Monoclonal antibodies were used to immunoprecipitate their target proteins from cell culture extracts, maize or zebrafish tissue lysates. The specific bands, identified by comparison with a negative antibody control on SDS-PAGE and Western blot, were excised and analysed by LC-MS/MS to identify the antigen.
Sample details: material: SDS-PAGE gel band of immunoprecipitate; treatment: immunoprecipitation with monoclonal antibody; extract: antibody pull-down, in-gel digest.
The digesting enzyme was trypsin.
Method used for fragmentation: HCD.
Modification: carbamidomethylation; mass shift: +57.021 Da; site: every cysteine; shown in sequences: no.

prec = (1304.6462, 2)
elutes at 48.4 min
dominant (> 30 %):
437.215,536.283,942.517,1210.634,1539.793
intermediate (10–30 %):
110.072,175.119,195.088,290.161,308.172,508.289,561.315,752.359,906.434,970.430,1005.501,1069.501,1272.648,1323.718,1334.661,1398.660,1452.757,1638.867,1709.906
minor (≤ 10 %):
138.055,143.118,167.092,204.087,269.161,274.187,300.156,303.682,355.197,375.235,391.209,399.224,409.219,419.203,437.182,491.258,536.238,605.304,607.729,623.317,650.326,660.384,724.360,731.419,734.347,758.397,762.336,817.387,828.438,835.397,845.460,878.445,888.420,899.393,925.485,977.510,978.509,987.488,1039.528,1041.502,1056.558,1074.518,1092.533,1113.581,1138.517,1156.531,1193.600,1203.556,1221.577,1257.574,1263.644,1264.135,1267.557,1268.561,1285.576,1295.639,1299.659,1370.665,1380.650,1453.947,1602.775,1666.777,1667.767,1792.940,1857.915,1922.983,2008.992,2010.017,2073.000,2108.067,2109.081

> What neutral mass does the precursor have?
Take the m/z, subtract 1.00728, multiply what remains by 2, and you get 2607.278 Da.

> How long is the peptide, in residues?
Number of residues: 24.

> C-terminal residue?
It is arginine (R).

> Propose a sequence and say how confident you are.
HGLEVSEM[Oxidation]AVSELPGNPNAVWTVR
Certainty: 99%

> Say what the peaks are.
175.119: y1 +R
274.187: y2 +V
375.235: y3 +T
561.315: y4 +W
660.384: y5 +V
731.419: y6 +A
845.460: y7 +N
942.517: y8 +P
1056.558: y9 +N
1113.581: y10 +G
1210.634: y11 +P
1323.718: y12 +L
1452.757: y13 +E
1539.793: y14 +S
1638.867: y15 +V
1709.906: y16 +A
2073.000: y19 +SEM[Oxidation]
195.088: b2 +HG
308.172: b3 +L
437.215: b4 +E
536.283: b5 +V
623.317: b6 +S
752.359: b7 +E
899.393: b8 +M[Oxidation]
970.430: b9 +A
1069.501: b10 +V
1156.531: b11 +S
1285.576: b12 +E
1398.660: b13 +L
1666.777: b16 +PGN
828.438: y7-NH3
925.485: y8-NH3
1039.528: y9-NH3
1193.600: y11-NH3
1792.940: y17-CH4SO
2108.067: y20-CH4SO
290.161: b3-H2O
419.203: b4-H2O
605.304: b6-H2O
734.347: b7-H2O
835.397: b8-CH4SO
906.434: b9-CH4SO
1005.501: b10-CH4SO
1092.533: b11-CH4SO
1138.517: b11-H2O
1221.577: b12-CH4SO
1267.557: b12-H2O
1334.661: b13-CH4SO
1380.650: b13-H2O
1602.775: b16-CH4SO
167.092: a2
409.219: a4
508.289: a5
724.360: a7
1041.502: a10
1257.574: a12
1370.665: a13
1272.648: precursor-CH4SO^2
1295.639: precursor-H2O^2
300.156: int. GLE
399.224: int. GLEV
110.072: imm(H)
1268.561: b12-H2O+i
2109.081: y20-CH4SO+i

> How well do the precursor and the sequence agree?
Error +1.0 ppm vs. calculated m/z 1304.6448.